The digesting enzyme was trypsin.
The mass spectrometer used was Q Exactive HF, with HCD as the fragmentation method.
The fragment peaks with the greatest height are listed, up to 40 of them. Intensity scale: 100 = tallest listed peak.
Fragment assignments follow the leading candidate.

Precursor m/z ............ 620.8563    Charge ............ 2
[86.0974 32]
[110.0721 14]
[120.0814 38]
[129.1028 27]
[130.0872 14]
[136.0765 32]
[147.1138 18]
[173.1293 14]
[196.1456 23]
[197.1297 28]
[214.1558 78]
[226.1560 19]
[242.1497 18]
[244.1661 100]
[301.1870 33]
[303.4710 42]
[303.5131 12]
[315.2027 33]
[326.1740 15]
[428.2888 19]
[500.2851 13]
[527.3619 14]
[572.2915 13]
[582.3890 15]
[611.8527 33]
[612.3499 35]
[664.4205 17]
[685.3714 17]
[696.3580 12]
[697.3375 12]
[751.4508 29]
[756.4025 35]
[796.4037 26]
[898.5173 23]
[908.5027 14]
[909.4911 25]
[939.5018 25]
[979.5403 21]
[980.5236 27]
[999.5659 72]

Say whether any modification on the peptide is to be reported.
No modification to report.

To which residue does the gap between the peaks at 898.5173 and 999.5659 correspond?
Gap: 101.0486 | Match: threonine (T) | Residue mass: 101.0477

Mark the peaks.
{"Imm-L/I": 86.0974, "Imm-H": 110.0721, "Imm-F": 120.0814, "y1-H2O": 129.1028, "y1-NH3": 130.0872, "y1": 147.1138, "a2": 214.1558, "y2-H2O": 226.1560, "b2": 242.1497, "y2": 244.1661, "y3": 315.2027, "b3-NH3": 326.1740, "y4": 428.2888, "y9 2+": 500.2851, "y5": 527.3619, "precursor-H2O 2+": 611.8527, "precursor-NH3 2+": 612.3499, "y6": 664.4205, "b6-H2O": 696.3580, "b6-NH3": 697.3375, "y7": 751.4508, "b7-NH3": 796.4037, "y8": 898.5173, "b8-H2O": 908.5027, "b8-NH3": 909.4911, "b9-H2O": 979.5403, "b9-NH3": 980.5236, "y9": 999.5659}

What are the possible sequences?
* QITFSHVLAPK, 0.99

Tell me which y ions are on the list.
y1, y2, y3, y4, y5, y6, y7, y8 and y9.

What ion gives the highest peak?
m/z 244.1661 is y2: the last 2 residues (PK), charge 1+.